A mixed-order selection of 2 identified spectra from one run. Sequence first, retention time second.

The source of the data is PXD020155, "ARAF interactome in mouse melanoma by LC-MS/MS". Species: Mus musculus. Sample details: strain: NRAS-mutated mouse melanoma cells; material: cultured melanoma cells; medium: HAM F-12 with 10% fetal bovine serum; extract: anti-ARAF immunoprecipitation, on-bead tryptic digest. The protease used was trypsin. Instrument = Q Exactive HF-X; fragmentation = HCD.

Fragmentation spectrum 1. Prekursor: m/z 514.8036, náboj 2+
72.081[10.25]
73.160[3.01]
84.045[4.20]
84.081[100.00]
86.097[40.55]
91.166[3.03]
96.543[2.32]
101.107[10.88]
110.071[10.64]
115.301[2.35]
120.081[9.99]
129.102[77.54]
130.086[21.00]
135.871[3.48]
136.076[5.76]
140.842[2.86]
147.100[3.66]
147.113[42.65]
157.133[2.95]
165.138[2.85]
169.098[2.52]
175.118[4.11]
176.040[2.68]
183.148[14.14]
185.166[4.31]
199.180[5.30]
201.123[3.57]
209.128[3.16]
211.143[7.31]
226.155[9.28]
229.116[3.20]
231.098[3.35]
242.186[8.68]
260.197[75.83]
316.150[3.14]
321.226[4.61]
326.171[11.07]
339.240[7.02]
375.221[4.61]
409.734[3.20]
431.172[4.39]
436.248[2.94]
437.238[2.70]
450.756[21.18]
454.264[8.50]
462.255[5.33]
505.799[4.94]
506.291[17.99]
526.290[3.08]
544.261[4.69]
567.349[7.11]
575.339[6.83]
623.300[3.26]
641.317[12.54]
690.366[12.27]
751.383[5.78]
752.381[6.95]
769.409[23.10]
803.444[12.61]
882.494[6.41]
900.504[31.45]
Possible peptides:
* KPIDLSDLK (prob. 99%)
Matched peaks: y1 at 147.113; y2 at 260.197; y3 at 375.221; y4 at 462.255; y5 at 575.339; y6 at 690.366; y7 at 803.444; y8 at 900.504; y8²⁺ at 450.756; b2 at 226.155; b3 at 339.240; b4 at 454.264; b5 at 567.349; b7 at 769.409; b8 at 882.494; y1-H2O at 129.102; y1-NH3 at 130.086; y2-H2O at 242.186; b2-NH3 at 209.128; b3-H2O at 321.226; b4-NH3 at 437.238; b7-NH3 at 752.381; a1 at 101.107; prec-H2O²⁺ at 505.799; prec-NH3²⁺ at 506.291; int PI-CO at 183.148; int LS at 201.123; int PI at 211.143; int ID at 229.116; int DLS at 316.150; int PID at 326.171; int PIDLS at 526.290; int PIDLSD at 641.317; imm. K-NH3 at 84.081; imm. L/I at 86.097
tR = 60.2 min

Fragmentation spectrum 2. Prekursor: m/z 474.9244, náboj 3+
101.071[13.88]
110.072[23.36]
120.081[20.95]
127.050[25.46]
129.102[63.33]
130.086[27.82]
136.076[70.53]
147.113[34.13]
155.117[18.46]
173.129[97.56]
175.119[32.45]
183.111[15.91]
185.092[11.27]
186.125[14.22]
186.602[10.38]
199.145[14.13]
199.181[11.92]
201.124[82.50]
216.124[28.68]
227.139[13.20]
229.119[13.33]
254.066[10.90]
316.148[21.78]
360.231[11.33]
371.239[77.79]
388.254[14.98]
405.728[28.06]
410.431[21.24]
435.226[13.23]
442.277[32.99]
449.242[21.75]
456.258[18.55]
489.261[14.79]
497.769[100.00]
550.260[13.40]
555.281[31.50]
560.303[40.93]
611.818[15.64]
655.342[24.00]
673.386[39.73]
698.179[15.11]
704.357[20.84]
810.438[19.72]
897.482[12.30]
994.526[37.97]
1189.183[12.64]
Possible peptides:
* LSLDPSHIGDLQK (prob. 99%)
Matched peaks: y1 at 147.113; y3 at 388.254; y5 at 560.303; y6 at 673.386; y7 at 810.438; y7²⁺ at 405.728; y8 at 897.482; y8²⁺ at 449.242; y9 at 994.526; y9²⁺ at 497.769; y10²⁺ at 555.281; y11²⁺ at 611.818; y12²⁺ at 655.342; b2 at 201.124; y1-H2O at 129.102; y1-NH3 at 130.086; y9-NH3²⁺ at 489.261; b2-H2O at 183.111; a2 at 173.129; int PS at 185.092; int LD at 229.119; int SLD at 316.148; imm. Q at 101.071; imm. H at 110.072
tR = 58.0 min